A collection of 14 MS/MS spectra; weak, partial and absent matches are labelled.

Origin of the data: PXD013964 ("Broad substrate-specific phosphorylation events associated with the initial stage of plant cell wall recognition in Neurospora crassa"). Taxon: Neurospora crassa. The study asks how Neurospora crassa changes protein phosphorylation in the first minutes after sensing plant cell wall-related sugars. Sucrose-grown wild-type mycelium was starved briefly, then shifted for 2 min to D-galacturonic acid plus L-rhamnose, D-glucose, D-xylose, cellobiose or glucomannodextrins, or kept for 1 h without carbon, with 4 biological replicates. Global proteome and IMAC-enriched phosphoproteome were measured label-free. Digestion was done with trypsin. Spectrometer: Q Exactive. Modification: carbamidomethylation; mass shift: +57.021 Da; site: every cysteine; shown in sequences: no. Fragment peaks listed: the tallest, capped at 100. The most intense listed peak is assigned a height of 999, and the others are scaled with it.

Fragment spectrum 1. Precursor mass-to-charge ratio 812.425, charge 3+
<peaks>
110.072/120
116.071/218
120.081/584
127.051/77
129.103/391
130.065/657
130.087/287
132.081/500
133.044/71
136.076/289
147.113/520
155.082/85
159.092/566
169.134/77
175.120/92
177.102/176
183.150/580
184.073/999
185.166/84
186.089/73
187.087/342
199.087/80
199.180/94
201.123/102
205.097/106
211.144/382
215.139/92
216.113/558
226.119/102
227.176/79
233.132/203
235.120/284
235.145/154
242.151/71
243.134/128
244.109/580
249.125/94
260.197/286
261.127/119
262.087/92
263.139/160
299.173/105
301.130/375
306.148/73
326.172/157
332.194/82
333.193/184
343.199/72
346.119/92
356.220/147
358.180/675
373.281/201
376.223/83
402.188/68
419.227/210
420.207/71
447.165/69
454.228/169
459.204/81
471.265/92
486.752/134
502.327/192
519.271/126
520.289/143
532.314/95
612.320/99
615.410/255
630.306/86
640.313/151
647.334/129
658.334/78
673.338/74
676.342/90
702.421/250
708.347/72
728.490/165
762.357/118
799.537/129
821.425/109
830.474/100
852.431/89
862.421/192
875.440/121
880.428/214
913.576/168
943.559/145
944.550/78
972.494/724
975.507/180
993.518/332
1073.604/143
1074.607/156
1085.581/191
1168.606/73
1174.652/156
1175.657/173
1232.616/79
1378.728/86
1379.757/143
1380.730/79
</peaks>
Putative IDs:
- TAPHLSSWLPIM[+15.9949]LPLDQWWK - confident
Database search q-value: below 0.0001
Protein: glycerol-3-phosphate dehydrogenase (NCU05454, F5HHQ6)
Fragment annotation: 110.072 (immonium H); 129.103 (y1-H2O); 130.087 (y1-NH3); 147.113 (y1); 155.082 (b2-H2O); 159.092 (immonium W); 242.151 (a3); 326.172 (internal PLD); 333.193 (y2); 358.180 (internal PIM[+15.9949]); 454.228 (internal PLDQ); 471.265 (internal LPIM[+15.9949]); 486.752 (y7 2+); 519.271 (y3); 520.289 (b5); 630.306 (y4-NH3); 640.313 (internal PLDQW); 647.334 (y4); 676.342 (b7-H2O); 708.347 (internal PHLSSW); 762.357 (y5); 862.421 (b8-H2O); 875.440 (y6); 880.428 (b8); 972.494 (y7); 975.507 (b9-H2O); 993.518 (b9); 1085.581 (y8); 1232.616 (y9)

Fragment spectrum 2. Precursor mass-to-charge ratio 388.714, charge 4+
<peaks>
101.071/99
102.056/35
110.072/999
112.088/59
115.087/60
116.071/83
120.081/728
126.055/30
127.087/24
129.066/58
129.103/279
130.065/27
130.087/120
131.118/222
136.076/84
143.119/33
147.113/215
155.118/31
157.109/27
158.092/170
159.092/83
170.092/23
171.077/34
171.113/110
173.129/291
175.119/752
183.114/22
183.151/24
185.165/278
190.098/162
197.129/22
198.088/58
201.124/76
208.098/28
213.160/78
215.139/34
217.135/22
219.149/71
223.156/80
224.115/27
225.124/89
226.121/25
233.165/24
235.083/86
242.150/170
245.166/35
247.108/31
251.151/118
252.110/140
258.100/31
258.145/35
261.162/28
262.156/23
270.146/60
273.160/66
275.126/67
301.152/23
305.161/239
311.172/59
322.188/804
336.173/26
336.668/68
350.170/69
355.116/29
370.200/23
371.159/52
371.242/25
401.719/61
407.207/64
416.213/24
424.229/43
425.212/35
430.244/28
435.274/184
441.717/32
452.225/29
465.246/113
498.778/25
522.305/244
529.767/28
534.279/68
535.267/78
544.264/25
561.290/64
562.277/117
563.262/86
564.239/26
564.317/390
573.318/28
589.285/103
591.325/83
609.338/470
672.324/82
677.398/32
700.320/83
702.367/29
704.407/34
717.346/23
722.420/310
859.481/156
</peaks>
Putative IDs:
- IQSLNHHLSSIFR - confident
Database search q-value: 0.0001
Protein: L-type lectin-like domain-containing protein (NCU00162, Q7RXP6)
Fragment annotation: 101.071 (immonium Q); 110.072 (immonium H); 112.088 (immonium R-NH3); 120.081 (immonium F); 157.109 (y1-H2O); 158.092 (y1-NH3); 173.129 (internal SL-CO); 175.119 (y1); 183.114 (internal SL-H2O); 201.124 (internal SL); 223.156 (internal HL-CO); 224.115 (internal NH-CO); 225.124 (b2-NH3); 233.165 (internal IF-CO); 242.150 (b2); 251.151 (internal HL); 252.110 (internal NH); 261.162 (internal IF); 275.126 (internal HH); 305.161 (y2-NH3); 311.172 (b3-H2O); 322.188 (y2); 407.207 (b7-NH3 2+); 425.212 (internal HLSS); 430.244 (y7 2+); 435.274 (y3); 452.225 (internal SLNH); 498.778 (y8 2+); 522.305 (y4); 591.325 (y5-H2O); 609.338 (y5); 704.407 (y6-H2O); 722.420 (y6); 859.481 (y7)

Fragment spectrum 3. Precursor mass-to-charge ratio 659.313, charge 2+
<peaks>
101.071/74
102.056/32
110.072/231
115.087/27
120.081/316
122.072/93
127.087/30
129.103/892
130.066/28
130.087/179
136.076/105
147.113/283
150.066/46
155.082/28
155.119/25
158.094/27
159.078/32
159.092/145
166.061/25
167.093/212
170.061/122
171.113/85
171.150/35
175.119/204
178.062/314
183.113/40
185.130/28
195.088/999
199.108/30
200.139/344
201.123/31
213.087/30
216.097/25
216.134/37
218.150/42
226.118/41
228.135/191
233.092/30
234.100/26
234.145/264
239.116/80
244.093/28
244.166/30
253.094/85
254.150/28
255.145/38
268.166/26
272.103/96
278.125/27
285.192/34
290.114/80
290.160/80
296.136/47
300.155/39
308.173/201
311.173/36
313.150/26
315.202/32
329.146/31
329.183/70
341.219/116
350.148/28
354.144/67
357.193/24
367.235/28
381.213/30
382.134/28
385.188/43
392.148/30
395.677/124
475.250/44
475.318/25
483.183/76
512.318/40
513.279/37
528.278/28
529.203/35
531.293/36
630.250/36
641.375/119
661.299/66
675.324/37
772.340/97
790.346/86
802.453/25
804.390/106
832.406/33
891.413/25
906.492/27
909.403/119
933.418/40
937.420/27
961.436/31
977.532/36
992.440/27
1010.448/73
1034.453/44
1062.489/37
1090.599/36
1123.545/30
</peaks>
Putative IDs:
- GHLTHDEFFSK - confident
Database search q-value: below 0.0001
Protein: Signal recognition particle subunit SRP14 (NCU02405, Q7S479)
Fragment annotation: 102.056 (immonium E); 110.072 (immonium H); 120.081 (immonium F); 129.103 (y1-H2O); 130.087 (y1-NH3); 147.113 (y1); 167.093 (a2); 195.088 (b2); 216.134 (y2-H2O); 234.145 (y2); 290.160 (b3-H2O); 308.173 (b3); 381.213 (y3); 382.134 (internal HDE); 392.148 (internal DEF); 395.677 (b7 2+); 483.183 (internal THDE); 528.278 (y4); 529.203 (internal HDEF); 661.299 (b6); 772.340 (y6); 790.346 (b7); 891.413 (y7-H2O); 909.403 (y7); 937.420 (b8); 992.440 (y8-H2O); 1010.448 (y8); 1123.545 (y9)

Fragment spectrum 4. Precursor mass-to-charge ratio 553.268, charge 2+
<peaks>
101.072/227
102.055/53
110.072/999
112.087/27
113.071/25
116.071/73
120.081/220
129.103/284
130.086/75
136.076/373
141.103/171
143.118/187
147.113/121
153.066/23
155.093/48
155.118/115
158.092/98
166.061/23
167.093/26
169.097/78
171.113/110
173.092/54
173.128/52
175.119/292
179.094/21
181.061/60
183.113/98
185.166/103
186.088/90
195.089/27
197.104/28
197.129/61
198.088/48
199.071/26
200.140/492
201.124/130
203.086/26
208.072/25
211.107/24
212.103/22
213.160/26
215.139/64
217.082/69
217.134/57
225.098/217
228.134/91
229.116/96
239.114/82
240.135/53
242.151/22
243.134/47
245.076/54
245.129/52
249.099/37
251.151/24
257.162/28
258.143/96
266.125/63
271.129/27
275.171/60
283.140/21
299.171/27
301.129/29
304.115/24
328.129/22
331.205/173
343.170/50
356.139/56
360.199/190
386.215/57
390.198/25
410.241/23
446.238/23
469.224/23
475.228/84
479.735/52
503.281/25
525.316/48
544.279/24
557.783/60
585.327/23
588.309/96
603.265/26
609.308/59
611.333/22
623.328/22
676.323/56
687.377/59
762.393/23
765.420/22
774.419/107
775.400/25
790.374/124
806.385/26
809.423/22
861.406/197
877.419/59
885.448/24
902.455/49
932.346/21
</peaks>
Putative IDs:
- FPANTEDVGR - confident
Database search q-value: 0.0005
Protein: NAD dependent epimerase/dehydratase (NCU01177, Q1K857)
Fragment annotation: 102.055 (immonium E); 112.087 (immonium R-NH3); 120.081 (immonium F); 158.092 (y1-NH3); 175.119 (y1); 217.134 (a2); 245.129 (b2); 331.205 (y3); 446.238 (y4); 479.735 (y9 2+); 676.323 (y6); 790.374 (y7); 861.406 (y8)

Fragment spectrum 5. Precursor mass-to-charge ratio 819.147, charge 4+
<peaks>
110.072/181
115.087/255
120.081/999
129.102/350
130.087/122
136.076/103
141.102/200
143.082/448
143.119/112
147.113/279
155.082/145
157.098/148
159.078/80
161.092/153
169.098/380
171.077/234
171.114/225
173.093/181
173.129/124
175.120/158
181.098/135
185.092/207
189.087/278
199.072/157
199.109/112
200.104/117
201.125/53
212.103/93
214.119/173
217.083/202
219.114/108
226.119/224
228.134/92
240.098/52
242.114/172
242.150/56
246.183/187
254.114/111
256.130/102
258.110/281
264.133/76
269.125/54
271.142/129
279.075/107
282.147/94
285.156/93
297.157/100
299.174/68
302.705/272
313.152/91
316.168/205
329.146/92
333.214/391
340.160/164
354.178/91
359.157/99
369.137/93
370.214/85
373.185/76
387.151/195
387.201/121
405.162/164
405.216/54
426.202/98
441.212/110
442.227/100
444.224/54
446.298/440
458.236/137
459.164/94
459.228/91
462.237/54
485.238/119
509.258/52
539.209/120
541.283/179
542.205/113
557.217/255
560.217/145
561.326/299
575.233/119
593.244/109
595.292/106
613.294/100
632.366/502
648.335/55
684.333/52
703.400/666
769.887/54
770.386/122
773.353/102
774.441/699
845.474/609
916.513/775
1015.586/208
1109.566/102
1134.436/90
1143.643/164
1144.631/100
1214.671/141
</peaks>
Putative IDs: none found

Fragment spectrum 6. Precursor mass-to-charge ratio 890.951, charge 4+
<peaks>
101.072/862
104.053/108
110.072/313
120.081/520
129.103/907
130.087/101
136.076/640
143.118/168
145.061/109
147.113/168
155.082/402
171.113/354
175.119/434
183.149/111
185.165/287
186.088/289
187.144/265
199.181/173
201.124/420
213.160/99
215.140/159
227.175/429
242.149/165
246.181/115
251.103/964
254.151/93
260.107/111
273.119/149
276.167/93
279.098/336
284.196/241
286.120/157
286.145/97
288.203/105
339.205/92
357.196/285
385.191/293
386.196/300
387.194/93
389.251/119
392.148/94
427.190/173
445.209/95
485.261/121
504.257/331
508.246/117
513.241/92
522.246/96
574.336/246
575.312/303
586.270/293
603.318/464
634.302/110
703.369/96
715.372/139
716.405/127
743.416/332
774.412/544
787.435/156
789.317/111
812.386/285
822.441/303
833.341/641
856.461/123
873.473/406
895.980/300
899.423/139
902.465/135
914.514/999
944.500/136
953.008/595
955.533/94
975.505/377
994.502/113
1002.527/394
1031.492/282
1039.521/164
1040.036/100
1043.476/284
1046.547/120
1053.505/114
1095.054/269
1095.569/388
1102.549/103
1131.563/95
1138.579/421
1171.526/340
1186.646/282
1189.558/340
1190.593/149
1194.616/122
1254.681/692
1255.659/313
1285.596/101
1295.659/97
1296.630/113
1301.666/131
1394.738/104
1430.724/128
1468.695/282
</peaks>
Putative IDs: unassigned

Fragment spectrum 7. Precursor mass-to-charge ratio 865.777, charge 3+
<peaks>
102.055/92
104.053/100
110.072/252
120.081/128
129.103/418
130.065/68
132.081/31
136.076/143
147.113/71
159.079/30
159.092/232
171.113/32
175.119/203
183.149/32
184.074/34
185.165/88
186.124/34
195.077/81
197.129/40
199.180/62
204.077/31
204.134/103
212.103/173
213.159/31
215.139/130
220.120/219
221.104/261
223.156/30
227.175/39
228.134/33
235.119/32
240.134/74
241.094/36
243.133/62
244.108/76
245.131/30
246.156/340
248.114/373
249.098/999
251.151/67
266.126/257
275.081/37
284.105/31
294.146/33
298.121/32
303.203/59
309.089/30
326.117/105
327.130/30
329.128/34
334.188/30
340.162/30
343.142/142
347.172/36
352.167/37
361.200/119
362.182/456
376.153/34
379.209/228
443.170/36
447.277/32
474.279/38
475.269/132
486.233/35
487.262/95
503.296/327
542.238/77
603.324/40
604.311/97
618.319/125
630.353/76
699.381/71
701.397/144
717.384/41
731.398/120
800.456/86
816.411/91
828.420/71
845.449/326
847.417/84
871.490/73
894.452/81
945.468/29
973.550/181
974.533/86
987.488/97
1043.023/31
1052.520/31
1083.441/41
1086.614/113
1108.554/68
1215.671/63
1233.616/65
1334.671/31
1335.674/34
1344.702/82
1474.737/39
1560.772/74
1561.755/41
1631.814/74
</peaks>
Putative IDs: no reliable match

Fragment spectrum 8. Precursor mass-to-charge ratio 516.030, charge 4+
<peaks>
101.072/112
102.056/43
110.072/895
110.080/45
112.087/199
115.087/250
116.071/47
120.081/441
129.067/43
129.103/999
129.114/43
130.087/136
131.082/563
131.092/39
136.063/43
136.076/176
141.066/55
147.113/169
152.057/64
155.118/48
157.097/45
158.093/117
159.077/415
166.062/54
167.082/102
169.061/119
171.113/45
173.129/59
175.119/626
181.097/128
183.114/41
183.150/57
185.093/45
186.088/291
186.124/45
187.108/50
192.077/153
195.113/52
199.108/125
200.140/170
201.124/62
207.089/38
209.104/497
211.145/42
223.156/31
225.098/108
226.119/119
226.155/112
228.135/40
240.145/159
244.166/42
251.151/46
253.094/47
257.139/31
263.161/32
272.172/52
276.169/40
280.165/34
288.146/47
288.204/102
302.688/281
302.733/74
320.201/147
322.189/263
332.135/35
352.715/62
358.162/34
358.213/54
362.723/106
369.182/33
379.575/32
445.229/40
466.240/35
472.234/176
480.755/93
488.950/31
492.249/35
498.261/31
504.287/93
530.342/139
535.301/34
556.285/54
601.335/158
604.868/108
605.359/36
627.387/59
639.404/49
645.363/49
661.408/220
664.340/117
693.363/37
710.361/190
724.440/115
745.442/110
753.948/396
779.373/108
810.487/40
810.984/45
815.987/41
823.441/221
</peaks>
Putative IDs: unidentified

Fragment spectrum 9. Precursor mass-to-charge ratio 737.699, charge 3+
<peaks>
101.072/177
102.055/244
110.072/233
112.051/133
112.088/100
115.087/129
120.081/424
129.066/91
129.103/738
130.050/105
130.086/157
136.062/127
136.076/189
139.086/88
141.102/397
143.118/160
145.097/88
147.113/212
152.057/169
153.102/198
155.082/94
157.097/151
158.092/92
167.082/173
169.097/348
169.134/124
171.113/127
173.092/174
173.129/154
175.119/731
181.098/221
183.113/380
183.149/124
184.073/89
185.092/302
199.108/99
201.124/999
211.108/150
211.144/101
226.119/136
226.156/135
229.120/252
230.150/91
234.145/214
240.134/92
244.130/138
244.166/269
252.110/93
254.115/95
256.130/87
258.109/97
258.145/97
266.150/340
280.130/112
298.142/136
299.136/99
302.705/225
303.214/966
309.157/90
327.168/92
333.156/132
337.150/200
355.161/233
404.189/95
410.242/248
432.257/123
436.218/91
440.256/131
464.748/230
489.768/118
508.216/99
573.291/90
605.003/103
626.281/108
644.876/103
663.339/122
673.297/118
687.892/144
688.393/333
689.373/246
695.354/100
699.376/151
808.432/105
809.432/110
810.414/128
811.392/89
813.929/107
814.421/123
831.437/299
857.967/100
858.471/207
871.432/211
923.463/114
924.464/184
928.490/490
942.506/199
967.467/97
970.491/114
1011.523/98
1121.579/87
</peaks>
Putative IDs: unassigned

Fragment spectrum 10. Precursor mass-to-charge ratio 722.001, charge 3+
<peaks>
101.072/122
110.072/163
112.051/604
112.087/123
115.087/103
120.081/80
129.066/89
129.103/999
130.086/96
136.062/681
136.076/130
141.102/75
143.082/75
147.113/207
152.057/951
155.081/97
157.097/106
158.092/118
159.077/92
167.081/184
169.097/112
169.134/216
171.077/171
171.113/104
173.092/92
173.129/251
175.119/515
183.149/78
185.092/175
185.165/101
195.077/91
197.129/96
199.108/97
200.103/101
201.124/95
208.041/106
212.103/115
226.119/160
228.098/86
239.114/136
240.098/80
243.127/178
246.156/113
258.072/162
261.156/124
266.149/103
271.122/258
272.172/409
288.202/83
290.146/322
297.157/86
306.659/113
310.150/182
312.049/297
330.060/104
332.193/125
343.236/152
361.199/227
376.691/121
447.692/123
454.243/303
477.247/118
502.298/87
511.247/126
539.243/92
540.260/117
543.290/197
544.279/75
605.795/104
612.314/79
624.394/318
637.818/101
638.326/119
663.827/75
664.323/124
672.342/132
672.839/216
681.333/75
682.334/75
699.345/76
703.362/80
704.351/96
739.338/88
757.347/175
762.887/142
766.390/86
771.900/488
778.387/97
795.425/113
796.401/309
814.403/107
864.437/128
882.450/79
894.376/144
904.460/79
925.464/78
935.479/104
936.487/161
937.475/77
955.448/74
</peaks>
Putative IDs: none found

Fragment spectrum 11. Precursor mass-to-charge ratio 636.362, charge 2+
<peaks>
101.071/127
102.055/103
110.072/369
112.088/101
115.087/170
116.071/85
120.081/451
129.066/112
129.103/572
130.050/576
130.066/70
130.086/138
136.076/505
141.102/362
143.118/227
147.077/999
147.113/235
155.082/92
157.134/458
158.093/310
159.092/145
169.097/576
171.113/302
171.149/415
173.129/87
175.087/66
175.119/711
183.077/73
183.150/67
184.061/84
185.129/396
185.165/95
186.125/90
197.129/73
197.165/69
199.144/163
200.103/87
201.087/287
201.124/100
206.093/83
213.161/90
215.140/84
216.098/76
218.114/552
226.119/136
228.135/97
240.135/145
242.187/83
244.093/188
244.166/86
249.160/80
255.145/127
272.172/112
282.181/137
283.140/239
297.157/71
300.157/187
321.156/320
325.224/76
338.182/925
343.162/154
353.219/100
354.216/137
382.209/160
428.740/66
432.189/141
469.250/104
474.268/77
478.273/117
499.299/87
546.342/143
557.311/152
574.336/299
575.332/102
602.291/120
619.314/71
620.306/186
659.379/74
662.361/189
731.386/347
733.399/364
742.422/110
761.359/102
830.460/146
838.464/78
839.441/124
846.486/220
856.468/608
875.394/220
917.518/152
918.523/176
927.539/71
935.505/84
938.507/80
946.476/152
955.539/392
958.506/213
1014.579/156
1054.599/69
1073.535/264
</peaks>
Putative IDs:
- KEPIPRSMSVK - possible
Fragment annotation: 102.055 (immonium E); 112.088 (immonium R-NH3); 129.103 (y1-H2O); 130.086 (y1-NH3); 147.113 (y1); 240.135 (b2-H2O); 917.518 (y8); 918.523 (y8 isotope); 1014.579 (y9)

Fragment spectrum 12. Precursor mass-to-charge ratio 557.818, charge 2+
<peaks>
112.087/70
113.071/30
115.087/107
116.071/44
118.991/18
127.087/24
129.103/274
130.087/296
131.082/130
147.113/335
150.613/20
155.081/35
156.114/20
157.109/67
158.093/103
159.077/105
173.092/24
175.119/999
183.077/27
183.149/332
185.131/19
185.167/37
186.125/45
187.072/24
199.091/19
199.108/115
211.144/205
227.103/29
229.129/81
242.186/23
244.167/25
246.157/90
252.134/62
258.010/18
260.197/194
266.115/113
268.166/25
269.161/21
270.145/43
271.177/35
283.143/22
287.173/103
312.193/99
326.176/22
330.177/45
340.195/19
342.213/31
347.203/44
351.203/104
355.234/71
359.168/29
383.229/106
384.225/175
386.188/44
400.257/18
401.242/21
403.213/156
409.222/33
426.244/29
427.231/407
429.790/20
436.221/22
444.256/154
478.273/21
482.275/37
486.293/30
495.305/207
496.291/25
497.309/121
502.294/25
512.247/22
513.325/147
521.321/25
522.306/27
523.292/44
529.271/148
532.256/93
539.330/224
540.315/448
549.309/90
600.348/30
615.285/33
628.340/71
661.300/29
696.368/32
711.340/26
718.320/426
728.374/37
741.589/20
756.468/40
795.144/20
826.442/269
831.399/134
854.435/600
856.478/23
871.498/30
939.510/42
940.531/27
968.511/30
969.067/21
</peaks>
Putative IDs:
- RSDAGQLVLR - possible
- SAVDRVPEIK selected as M+1 - unlikely
Fragment annotation (top candidate): 112.087 (immonium R-NH3); 157.109 (y1-H2O); 158.093 (y1-NH3); 175.119 (y1); 271.177 (y2-NH3); 359.168 (b3); 549.309 (p-NH3 2+); 615.285 (b6); 711.340 (b7-NH3); 728.374 (b7); 756.468 (y7); 871.498 (y8); 940.531 (b9)

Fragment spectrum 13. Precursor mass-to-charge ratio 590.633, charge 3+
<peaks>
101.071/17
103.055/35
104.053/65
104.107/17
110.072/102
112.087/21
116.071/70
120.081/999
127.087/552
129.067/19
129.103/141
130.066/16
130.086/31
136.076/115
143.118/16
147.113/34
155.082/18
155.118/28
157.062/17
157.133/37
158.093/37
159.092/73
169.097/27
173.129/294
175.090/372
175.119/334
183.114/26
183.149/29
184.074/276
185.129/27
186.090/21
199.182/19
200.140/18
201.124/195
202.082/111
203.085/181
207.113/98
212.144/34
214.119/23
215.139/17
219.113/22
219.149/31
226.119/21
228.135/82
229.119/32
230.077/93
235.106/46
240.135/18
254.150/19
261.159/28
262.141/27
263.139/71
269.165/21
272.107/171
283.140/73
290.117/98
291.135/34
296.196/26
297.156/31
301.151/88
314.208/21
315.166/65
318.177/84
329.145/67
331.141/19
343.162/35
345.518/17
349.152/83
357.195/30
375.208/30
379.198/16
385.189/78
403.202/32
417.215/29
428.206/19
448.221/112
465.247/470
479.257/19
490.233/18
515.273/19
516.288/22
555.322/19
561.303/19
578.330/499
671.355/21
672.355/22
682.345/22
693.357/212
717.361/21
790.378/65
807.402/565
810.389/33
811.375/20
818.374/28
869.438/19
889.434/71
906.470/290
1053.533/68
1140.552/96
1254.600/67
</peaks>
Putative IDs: unknown

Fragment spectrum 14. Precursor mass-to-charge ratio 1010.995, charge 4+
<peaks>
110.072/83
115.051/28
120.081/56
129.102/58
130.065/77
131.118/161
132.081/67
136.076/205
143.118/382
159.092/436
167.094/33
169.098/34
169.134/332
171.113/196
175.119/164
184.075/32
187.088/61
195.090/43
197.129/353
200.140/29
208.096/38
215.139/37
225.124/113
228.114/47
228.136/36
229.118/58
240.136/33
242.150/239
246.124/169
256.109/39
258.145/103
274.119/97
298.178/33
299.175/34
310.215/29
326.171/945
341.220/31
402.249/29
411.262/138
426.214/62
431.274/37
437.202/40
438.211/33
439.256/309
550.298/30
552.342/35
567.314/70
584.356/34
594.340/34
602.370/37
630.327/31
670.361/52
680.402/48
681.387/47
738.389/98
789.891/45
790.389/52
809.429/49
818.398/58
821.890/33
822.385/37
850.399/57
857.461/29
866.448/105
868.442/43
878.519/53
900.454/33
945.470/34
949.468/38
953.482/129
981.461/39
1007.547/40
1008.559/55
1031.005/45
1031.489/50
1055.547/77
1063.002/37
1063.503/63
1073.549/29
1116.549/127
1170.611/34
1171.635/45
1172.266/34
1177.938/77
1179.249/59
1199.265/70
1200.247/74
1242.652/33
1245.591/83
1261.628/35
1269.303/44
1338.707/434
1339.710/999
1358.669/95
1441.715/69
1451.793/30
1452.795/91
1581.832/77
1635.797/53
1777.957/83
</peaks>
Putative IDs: unknown